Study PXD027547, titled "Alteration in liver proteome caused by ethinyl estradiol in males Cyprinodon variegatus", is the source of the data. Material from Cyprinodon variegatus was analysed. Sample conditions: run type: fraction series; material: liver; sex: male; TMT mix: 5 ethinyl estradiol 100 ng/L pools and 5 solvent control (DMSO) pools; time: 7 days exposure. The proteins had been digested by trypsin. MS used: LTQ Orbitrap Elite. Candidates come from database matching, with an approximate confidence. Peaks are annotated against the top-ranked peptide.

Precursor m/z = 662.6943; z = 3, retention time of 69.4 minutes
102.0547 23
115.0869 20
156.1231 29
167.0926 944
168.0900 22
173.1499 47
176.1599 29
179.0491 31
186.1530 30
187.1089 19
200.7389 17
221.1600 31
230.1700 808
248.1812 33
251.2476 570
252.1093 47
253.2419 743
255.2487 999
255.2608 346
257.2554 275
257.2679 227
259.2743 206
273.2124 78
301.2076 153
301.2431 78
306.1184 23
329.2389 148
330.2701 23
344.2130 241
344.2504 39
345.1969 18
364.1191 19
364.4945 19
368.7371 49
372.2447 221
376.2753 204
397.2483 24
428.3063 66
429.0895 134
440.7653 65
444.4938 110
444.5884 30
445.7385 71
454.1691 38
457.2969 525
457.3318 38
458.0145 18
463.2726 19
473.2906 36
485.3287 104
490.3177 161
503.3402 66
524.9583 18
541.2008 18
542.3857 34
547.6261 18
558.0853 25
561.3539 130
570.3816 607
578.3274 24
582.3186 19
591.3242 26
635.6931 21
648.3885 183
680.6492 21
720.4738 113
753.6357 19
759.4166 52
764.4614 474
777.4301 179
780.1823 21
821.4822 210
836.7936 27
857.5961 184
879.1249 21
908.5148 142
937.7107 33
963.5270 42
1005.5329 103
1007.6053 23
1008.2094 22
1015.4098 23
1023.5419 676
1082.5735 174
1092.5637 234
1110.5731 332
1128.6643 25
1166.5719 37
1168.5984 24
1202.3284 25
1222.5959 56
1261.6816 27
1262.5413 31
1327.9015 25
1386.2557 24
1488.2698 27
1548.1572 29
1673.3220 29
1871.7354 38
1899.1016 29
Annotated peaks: y1 at 376.2753, y2 at 490.3177, y3 at 561.3539, y4 at 648.3885, y5 at 777.4301, y7 at 963.5270, b1 at 344.2130, b2 at 457.2969, b3 at 570.3816, b4 at 764.4614, b5 at 821.4822, b6 at 908.5148, b7 at 1023.5419, b8 at 1110.5731, y2-NH3 at 473.2906, y5-H2O at 759.4166, b7-H2O at 1005.5329, b8-H2O at 1092.5637, a3 at 542.3857, a8 at 1082.5735, int. H(cam)GSD at 454.1691, imm. E at 102.0547, whole tag at 230.1700
ID: (tmt)-NIIH(cam)GSDSVESANK(tmt)
Certainty: 0.75
Observed mass: 1985.061 Da